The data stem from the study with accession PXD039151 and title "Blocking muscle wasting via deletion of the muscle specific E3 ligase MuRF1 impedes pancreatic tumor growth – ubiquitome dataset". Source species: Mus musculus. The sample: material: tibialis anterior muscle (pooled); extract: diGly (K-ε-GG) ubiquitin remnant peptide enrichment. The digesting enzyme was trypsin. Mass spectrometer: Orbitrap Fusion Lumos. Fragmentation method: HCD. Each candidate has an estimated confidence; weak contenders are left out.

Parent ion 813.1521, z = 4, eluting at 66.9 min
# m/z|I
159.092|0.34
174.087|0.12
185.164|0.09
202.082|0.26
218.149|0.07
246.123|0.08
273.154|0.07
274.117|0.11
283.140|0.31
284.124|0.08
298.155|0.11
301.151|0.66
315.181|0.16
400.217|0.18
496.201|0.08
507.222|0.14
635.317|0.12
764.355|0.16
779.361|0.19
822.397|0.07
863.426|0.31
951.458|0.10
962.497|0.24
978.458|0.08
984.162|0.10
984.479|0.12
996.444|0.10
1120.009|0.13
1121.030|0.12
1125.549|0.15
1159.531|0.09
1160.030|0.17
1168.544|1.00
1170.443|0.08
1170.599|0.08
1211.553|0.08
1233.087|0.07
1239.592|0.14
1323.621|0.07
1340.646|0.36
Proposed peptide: NSVVISWKPPADDGGSWITNYVVEKC[Carbamidomethyl]EAK
Reliability: very strong, 99%
Modified residues: carbamidomethylation on C26 | Elemental formula: C145H221N37O46S | Protein match: Titin (Ttn, A2ASS6) | Position in protein: 32527-32555 | Species: Mus musculus | Precursor neutral mass: 3248.579 Da | Residues the ladder does not order: N1-S2, I5-K8, P10-D12, D13-I18, C26-E27, A28-K29
Peaks accounted for: 159.092 = imm(W), 174.087 = a2+, 202.082 = b2+, 218.149 = y2+, 246.123 = int. SW-CO, 273.154 = a3+, 274.117 = int. SW, 283.140 = b3-H2O+, 284.124 = b3-NH3+, 301.151 = b3+, 315.181 = int. WK, 400.217 = b4+, 496.201 = int. PPADD, 507.222 = y4+, 635.317 = y5+, 764.355 = y6+, 779.361 = y21+++, 863.426 = y7+, 962.497 = y8+, 978.458 = y17++, 1120.009 = y20++, 1125.549 = y9+, 1159.531 = y21-H2O++, 1160.030 = y21-NH3++, 1168.544 = y21++, 1239.592 = y10+, 1323.621 = y11-NH3+, 1340.646 = y11+